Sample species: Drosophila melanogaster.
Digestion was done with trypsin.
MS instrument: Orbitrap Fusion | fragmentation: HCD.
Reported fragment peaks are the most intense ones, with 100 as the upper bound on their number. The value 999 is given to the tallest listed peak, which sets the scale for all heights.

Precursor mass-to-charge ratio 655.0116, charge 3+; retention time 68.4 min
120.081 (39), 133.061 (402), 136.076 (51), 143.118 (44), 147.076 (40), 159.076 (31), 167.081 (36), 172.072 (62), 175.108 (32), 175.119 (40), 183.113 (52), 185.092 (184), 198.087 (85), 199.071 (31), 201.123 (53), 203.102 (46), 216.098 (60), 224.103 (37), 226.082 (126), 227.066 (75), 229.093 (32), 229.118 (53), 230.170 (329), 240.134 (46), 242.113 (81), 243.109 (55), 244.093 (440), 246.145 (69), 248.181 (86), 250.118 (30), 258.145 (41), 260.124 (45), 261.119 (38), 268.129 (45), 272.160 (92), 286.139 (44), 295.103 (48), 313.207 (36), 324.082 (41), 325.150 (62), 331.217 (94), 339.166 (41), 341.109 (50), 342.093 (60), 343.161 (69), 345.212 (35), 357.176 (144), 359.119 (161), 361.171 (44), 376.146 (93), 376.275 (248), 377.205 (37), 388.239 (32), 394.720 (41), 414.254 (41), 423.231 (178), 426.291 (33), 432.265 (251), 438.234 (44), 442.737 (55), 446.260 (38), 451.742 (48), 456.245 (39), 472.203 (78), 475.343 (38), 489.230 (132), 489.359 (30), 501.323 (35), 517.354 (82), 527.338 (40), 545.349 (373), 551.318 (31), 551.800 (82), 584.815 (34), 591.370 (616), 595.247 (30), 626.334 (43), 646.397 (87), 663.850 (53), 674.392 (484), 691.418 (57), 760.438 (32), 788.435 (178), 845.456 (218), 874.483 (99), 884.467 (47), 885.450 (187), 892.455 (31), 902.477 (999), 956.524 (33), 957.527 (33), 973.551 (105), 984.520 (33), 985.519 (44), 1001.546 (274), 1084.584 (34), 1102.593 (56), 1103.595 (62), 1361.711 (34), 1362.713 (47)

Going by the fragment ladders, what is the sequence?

The precursor appears at m/z 655.0116 with charge 3+; its neutral mass is 1962.013 Da.

y ions in order from the C-terminus, measured from water plus a proton (19.018):
y1 133.061: +114.043 = N
y2 261.119: +128.058 = Q
y3 376.146: +115.027 = D
y4 489.230: +113.084 = L/I
The whole peptide (MH+) lies 1473.79 above the last y ion, matching residues left unassigned

The b series goes from the N-terminus, and its starting value is a proton (1.007):
b1 331.217: +330.210 = T with the terminal +229.16
b2 432.265: +101.048 = T
b3 545.349: +113.084 = L/I
b4 674.392: +129.043 = E
b5 788.435: +114.043 = N
b6 845.456: +57.021 = G
b7 902.477: +57.021 = G
b8 1001.546: +99.069 = V
b9 1102.593: +101.047 = T
b? 1361.711: +259.118 = possibly C + R, or M + Q

b 1361.711 plus y 489.230 differs from the neutral mass plus two protons by 113.09 = L/I

These singly charged ions give only part of the sequence: [TMT6plex]-TTLENGGVT[gap 259.118]LLDQN. Leu and Ile weigh the same, so both are written L.

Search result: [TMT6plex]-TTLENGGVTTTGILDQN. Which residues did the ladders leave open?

259.118 = TTG (calculated 259.117)
Peptide mass: 1962.011 Da (calculated).

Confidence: secure
What each peak is: 133.061: y1+ | 159.076: internal TG | 172.072: internal NG | 175.108: internal TT-CO | 183.113: internal VT-H2O | 185.092: internal TT-H2O | 201.123: internal VT | 203.102: internal TT | 229.093: internal NGG | 229.118: internal LD | 230.170: tag ion | 240.134: internal GVT-H2O | 242.113: internal TTG-H2O | 243.109: y2-H2O+ | 244.093: y2-NH3+ | 258.145: internal GVT | 260.124: internal TTG | 261.119: y2+ | 272.160: internal TGI | 331.217: b1+ | 339.166: internal LEN-H2O | 357.176: internal LEN | 359.119: y3-NH3+ | 361.171: internal TTTG | 376.146: y3+ | 414.254: b2-H2O+ | 432.265: b2+ | 472.203: y4-NH3+ | 489.230: y4+ | 517.354: a3+ | 527.338: b3-H2O+ | 545.349: b3+ | 646.397: a4+ | 674.392: b4+ | 760.438: a5+ | 788.435: b5+ | 845.456: b6+ | 874.483: a7+ | 884.467: b7-H2O+ | 885.450: b7-NH3+ | 902.477: b7+ | 973.551: a8+ | 984.520: b8-NH3+ | 1001.546: b8+ | 1084.584: b9-H2O+ | 1102.593: b9+ | 1103.595: b9+ 13C | 1361.711: b12+ | 1362.713: b12+ 13C